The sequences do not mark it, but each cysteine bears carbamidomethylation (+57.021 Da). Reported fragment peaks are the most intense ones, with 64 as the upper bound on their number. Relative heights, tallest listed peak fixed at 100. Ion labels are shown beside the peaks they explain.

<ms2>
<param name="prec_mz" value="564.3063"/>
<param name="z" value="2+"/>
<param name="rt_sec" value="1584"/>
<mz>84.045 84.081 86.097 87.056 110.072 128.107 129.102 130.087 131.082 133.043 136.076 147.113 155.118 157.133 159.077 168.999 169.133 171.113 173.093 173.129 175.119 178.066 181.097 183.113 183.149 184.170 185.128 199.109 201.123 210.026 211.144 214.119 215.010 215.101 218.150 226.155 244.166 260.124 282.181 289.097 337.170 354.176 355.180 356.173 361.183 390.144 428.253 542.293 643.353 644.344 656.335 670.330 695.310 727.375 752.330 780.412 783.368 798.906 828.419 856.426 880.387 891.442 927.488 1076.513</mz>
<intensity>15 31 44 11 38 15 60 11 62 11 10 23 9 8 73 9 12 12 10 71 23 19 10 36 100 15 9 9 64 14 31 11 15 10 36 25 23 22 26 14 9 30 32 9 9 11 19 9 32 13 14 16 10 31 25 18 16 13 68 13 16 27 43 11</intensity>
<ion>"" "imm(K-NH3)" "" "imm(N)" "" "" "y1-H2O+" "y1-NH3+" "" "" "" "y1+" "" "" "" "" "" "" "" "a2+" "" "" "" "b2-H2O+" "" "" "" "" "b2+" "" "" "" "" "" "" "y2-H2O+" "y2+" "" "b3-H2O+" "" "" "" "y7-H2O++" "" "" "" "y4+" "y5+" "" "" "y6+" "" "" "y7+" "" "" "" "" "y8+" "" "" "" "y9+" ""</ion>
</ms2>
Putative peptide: VTVTANNPSPK, secure
Molecular formula: C48H82N14O17; Calculated mass: 1126.5982 Da; Share of listed intensity explained: 39%; From protein: Uncharacterized protein (Esi_0061_0001, D8LQV9); Position in protein: 132-142; Measured neutral mass: 1126.598 Da

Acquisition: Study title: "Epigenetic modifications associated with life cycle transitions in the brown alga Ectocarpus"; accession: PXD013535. Sample: Ectocarpus siliculosus. Sample conditions: strain: Ec32; material: histones from isolated nuclei; extract: acid-extracted histones, SDS-PAGE gel band, protease digest. Protease used: trypsin. Mass spectrometer Q Exactive HF-X, fragmentation HCD.